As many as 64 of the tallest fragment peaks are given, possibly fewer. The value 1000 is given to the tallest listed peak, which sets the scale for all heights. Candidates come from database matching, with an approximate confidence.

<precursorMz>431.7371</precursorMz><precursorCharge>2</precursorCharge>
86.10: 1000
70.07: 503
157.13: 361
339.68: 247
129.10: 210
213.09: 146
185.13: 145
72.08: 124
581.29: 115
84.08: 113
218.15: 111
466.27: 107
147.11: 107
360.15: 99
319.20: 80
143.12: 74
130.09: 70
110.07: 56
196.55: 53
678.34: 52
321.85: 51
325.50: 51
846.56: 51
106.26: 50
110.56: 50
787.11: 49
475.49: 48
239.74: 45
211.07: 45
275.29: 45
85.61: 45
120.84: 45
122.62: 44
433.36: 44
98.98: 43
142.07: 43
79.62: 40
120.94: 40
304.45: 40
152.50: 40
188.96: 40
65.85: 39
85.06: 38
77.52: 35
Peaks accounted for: 147.11 y1 +K; 218.15 y2 +A; 319.20 y3 +T; 466.27 y4 +F; 581.29 y5 +D; 678.34 y6 +P; 339.68 y6^2; 185.13 b2 +LA; 129.10 y1-18; 130.09 y1-17; 157.13 a2; 213.09 int. PD; 360.15 int. PDF; 70.07 imm. P; 84.08 imm. K-17; 86.10 imm. L/I
Interpretation: LAPDFTAK
Confidence: near certain
Molecular formula: C40H63N9O12
Backbone bonds with an ion: 6 of 7
Protein: Peroxiredoxin-1 (PRDX1, A0A671UQR2)
Location: 11-18
Species: Sparus aurata
Precursor neutral mass: 861.460 Da
Order not fixed by the main ion series: L1-A2

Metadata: Sample organism: Sparus aurata. Label-free shotgun proteomics of gilthead seabream liver to characterise the hepatic stress response. Three separate trials (overcrowding, repeated net handling with air exposure, and hypoxia) each compared a control group with a challenged group in triplicate tanks, with two fish sampled per tank. Experimental condition: material: liver; trial: overcrowding; time: 54 days. Digestion: trypsin. Note that the instrument was Q Exactive.